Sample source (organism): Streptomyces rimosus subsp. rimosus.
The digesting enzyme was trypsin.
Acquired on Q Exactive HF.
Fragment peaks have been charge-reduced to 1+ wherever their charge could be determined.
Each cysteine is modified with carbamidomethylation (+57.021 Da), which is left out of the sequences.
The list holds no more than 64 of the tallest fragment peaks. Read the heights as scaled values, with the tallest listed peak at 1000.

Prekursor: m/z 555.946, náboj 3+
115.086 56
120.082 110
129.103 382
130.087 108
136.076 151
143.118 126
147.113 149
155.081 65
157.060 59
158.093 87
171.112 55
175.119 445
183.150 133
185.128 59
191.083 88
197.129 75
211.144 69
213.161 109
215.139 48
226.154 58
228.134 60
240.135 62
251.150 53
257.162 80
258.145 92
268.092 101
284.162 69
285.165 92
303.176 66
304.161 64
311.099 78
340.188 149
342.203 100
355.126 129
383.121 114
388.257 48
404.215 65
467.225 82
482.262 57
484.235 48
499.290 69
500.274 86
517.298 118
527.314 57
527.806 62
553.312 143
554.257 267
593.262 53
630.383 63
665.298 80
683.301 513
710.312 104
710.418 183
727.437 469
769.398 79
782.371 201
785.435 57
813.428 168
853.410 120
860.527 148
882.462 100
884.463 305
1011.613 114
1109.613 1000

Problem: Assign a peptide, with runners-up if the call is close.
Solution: KPVGNGPYAVESYER
Assignment confidence: firm
Other candidates: nothing close

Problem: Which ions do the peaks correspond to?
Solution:
m/z 136.076: imm. Y
m/z 158.093: y1-NH3
m/z 175.119: y1
m/z 226.154: b2
m/z 240.135: b5-NH3^2+
m/z 304.161: y2
m/z 467.225: y3
m/z 553.312: b6
m/z 554.257: y4
m/z 665.298: y5-H2O
m/z 683.301: y5
m/z 782.371: y6
m/z 785.435: a8
m/z 813.428: b8
m/z 853.410: y7
m/z 884.463: b9

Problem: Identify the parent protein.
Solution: Oligopeptide-binding protein OppA (oppA2, A0ABY3YZP0), residues 205 to 219.